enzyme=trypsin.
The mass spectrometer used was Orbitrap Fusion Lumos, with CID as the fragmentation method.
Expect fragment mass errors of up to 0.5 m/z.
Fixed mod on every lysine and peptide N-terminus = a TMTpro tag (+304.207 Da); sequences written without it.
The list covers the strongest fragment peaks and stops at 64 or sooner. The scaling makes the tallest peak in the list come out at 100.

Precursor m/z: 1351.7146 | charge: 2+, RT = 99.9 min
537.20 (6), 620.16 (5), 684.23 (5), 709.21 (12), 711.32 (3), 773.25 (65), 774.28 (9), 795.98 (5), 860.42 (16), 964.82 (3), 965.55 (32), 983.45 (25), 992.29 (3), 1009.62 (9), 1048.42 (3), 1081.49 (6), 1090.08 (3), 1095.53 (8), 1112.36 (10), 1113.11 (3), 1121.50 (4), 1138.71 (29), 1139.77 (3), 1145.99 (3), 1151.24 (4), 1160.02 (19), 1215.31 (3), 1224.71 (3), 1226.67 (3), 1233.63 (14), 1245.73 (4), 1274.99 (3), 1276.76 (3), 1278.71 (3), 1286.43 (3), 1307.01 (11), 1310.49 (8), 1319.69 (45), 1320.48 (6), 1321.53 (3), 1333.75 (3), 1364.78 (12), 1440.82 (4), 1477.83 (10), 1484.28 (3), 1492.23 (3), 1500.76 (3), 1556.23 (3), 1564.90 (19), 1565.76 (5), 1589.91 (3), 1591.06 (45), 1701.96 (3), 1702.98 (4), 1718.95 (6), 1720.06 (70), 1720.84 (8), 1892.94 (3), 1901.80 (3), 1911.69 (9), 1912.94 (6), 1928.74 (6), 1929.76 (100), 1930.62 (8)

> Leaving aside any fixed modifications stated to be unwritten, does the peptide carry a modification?
The answer is yes: oxidation on M17.

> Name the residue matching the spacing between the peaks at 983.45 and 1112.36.
A gap of 128.91 fits glutamate (E), residue mass 129.04.

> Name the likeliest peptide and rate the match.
{"TNGKEPELLEPIPYEFM[+15.9949]A": "99%"}

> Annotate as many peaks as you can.
773.25 y6, 774.28 y6 13C, 860.42 b10 2+, 965.55 b12 2+, 983.45 y8, 1009.62 b4, 1112.36 y9, 1121.50 b5-NH3, 1138.71 b5, 1139.77 b5 13C, 1160.02 b15 2+, 1233.63 b16 2+, 1364.78 b7, 1477.83 b8, 1564.90 y13, 1565.76 y13 13C, 1591.06 b9, 1701.96 b10-H2O, 1702.98 b10-NH3, 1720.06 b10, 1912.94 b12-NH3

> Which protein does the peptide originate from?
Large ribosomal subunit protein eL21 (Rpl21, O09167), residues 143 to 160.